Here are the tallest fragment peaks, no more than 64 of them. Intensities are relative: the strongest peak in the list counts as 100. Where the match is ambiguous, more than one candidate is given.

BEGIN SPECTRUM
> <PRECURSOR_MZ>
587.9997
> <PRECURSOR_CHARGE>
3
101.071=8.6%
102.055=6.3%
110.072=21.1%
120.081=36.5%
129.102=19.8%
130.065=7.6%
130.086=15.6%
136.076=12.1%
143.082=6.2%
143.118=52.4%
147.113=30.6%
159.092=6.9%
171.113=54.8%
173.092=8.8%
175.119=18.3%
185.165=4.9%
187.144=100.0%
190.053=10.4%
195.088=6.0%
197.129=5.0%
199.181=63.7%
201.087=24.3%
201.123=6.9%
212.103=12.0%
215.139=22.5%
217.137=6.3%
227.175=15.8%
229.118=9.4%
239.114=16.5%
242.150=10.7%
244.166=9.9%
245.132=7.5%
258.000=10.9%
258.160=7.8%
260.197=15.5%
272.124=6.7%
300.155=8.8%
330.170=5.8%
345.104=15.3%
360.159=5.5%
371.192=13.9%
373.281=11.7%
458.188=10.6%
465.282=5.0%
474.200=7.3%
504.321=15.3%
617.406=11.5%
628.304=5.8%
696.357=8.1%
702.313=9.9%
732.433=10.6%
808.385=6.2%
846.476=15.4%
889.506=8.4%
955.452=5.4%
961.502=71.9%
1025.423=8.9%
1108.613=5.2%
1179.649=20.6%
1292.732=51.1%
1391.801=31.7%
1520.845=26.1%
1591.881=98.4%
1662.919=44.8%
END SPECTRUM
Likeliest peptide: VAAEVIAEYTVTALRR
Posterior probability: 0.99
Other candidates: none found
PTMs: none; Molecular formula: C78H132N22O24; Calculated mass: 1760.9785 Da; Mass error: -0.7 ppm; Share of listed intensity explained: 38%; Bond coverage: 8 of 15; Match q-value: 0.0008; Measured neutral mass: 1760.977 Da
Assignments:
- 1591.881: y14
- 171.113: b2
- 143.118: a2
- 1292.732: y11
- 1662.919: y15
- 1391.801: y12
- 1520.845: y13
- 1179.649: y10
- 175.119: y1
- 371.192: b4
- 136.076: immonium Y
- 242.150: b3
- 300.155: internal AEV
- 272.124: internal AAE
- 102.055: immonium E
- 1108.613: y9

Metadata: Sample origin: Nicotiana benthamiana. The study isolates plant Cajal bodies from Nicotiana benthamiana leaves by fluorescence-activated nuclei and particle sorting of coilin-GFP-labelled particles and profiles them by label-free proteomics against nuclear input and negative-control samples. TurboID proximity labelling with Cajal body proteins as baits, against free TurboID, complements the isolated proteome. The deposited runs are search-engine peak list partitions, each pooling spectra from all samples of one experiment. Enzyme: trypsin. Peaks come from MaxQuant's processed lists, in which most multiply charged fragments are given as 1+.